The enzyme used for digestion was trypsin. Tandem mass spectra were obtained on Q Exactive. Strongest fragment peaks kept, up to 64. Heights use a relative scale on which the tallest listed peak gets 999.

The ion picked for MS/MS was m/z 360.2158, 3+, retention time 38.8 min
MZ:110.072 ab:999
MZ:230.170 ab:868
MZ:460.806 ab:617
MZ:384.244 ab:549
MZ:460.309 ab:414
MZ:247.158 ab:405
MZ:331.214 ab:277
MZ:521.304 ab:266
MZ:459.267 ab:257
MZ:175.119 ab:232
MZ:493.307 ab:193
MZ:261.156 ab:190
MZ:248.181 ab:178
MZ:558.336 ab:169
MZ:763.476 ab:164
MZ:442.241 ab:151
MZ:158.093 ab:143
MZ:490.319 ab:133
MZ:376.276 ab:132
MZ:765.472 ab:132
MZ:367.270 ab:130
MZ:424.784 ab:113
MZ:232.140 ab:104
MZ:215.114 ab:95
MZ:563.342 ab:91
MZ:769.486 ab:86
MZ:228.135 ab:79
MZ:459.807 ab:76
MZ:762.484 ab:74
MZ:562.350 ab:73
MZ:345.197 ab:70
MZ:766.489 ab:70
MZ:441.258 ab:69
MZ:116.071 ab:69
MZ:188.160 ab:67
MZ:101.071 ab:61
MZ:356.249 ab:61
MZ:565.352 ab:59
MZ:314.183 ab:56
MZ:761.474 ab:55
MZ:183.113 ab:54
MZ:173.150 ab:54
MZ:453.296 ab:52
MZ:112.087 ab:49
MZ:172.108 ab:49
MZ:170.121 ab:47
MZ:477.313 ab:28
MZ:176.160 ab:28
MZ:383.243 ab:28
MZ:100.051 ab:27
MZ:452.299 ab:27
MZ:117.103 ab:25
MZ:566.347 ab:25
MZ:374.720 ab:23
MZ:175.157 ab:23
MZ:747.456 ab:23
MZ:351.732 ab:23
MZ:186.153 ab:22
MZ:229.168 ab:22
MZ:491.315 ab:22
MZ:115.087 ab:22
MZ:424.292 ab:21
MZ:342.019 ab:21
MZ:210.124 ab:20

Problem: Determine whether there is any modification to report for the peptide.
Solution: Yes; a TMT 6/10/11-plex tag on the N-terminus.

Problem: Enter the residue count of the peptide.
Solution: 8 amino acid residues.

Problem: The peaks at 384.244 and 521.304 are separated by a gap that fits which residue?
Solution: Peak-to-peak difference 137.060; matches histidine (H), residue mass 137.059.

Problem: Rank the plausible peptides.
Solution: [+229.1629]-PGHVQVGR [very strong]

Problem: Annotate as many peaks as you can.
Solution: immonium Q = 101.071; immonium H = 110.072; immonium R-NH3 = 112.087; y1-NH3 = 158.093; y1 = 175.119; y2-NH3 = 215.114; int VQ = 228.135; whole tag = 230.170; y2 = 232.140; b3^2 = 261.156; y3-NH3 = 314.183; a2 = 356.249; b5^2 = 374.720; b2 = 384.244; y4-H2O = 441.258; y4-NH3 = 442.241; y4 = 459.267; a3 = 493.307; b3 = 521.304; y5 = 558.336

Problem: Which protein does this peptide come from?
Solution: Phosphatidylinositol-glycan-specific phospholipase D (GPLD1, A0ABI7ZE68), residues 407 to 414.